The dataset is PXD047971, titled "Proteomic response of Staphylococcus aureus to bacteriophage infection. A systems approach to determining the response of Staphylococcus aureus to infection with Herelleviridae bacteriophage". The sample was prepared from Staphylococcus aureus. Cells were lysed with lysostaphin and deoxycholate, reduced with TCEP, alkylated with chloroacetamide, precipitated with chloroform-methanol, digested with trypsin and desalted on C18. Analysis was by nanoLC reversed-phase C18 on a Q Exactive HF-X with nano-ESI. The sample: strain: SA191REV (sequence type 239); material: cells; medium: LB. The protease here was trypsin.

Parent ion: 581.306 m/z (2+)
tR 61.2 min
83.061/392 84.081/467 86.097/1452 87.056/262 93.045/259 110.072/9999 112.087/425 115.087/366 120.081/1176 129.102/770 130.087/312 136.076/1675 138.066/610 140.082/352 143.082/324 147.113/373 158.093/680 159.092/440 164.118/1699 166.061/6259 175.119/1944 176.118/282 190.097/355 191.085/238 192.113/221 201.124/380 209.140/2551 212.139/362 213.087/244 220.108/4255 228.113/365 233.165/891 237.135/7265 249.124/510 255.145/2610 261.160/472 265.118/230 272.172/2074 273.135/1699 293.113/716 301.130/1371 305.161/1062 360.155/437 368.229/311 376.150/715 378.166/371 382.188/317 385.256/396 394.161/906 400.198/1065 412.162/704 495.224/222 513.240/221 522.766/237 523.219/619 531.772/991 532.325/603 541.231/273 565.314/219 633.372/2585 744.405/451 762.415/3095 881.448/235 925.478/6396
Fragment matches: 110.07 = immonium H; 237.14 = b2; 925.48 = y7; 762.42 = y6; 255.15 = y2-17; 633.37 = y5; 209.14 = a2; 272.17 = y2; 175.12 = y1; 273.14 = int HY-28; 136.08 = immonium Y; 86.10 = immonium L/I; 301.13 = int HY; 120.08 = immonium F; 400.20 = b3; 531.77 = y8^2; 394.16 = int YET; 233.17 = int FI-28; 293.11 = int YE; 376.15 = int YET-18; 158.09 = y1-17; 532.33 = y4; 249.12 = int TF; 261.16 = int FI; 744.41 = y6-18; 360.16 = int ETF-18; 112.09 = immonium R-17; 385.26 = y3; 378.17 = int ETF; 382.19 = b3-18; 368.23 = y3-17; 541.23 = int YETF; 522.77 = y8-18^2; 265.12 = int YE-28
Best hit: VHYETFIPR (very strong)
Modified residues: none; Calculated mass: 1160.5978 Da; Bond coverage: 8 of 8; Stretches of unproven order: none